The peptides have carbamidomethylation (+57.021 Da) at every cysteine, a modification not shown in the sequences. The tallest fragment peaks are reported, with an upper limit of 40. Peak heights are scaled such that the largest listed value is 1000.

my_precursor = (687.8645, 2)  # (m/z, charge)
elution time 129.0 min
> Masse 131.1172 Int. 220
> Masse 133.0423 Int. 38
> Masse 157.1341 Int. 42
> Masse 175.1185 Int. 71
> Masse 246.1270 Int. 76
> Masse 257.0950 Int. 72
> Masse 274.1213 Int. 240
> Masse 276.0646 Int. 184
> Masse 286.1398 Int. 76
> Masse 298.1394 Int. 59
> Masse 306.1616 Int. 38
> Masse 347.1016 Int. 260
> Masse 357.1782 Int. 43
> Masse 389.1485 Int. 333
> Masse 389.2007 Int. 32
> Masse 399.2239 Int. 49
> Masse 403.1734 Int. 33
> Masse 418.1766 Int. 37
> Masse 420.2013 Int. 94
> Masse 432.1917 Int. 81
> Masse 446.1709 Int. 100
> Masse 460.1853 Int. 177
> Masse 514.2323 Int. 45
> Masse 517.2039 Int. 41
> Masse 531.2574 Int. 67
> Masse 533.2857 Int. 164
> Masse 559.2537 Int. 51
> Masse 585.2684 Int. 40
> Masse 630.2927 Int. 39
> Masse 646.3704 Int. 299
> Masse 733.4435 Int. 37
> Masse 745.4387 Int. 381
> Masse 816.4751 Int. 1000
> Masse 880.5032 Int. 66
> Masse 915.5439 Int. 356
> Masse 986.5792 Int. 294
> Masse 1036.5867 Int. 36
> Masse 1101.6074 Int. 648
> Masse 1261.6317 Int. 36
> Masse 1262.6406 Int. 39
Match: LCDAVAVLLNMR 99%
Elemental formula: C58H103N17O17S2
Calculated mass: 1373.7159 Da
Precursor error: -1.1 ppm
Cleavages seen: 11 of 11
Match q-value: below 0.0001
From protein: Lanosterol synthase (LSS, P48449)
Position in protein: 483-494
Taxon: Homo sapiens
Residues the ladder does not order: none
Peaks accounted for:
> Masse 131.1172 Int. 220 = none
> Masse 133.0423 Int. 38 = imm(C(cam))
> Masse 157.1341 Int. 42 = none
> Masse 175.1185 Int. 71 = y1
> Masse 246.1270 Int. 76 = a2
> Masse 257.0950 Int. 72 = none
> Masse 274.1213 Int. 240 = b2
> Masse 276.0646 Int. 184 = CD internal
> Masse 286.1398 Int. 76 = DAV internal
> Masse 298.1394 Int. 59 = none
> Masse 306.1616 Int. 38 = y2
> Masse 347.1016 Int. 260 = CDA internal
> Masse 357.1782 Int. 43 = DAVA internal
> Masse 389.1485 Int. 333 = b3
> Masse 389.2007 Int. 32 = none
> Masse 399.2239 Int. 49 = none
> Masse 403.1734 Int. 33 = y3-NH3
> Masse 418.1766 Int. 37 = none
> Masse 420.2013 Int. 94 = y3
> Masse 432.1917 Int. 81 = a4
> Masse 446.1709 Int. 100 = CDAV internal
> Masse 460.1853 Int. 177 = b4
> Masse 514.2323 Int. 45 = none
> Masse 517.2039 Int. 41 = none
> Masse 531.2574 Int. 67 = a5
> Masse 533.2857 Int. 164 = y4
> Masse 559.2537 Int. 51 = b5
> Masse 585.2684 Int. 40 = none
> Masse 630.2927 Int. 39 = b6
> Masse 646.3704 Int. 299 = y5
> Masse 733.4435 Int. 37 = none
> Masse 745.4387 Int. 381 = y6
> Masse 816.4751 Int. 1000 = y7
> Masse 880.5032 Int. 66 = none
> Masse 915.5439 Int. 356 = y8
> Masse 986.5792 Int. 294 = y9
> Masse 1036.5867 Int. 36 = none
> Masse 1101.6074 Int. 648 = y10
> Masse 1261.6317 Int. 36 = y11
> Masse 1262.6406 Int. 39 = y11 iso1

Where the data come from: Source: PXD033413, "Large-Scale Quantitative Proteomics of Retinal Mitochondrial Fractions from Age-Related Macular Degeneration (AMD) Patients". The sample material stems from Homo sapiens. Sample details: material: retinal pigment epithelium, organelle-enriched fraction; clinical group: early AMD (Minnesota Grading System stage 2). Cleaved with trypsin. Acquisition was done on Orbitrap Fusion Lumos.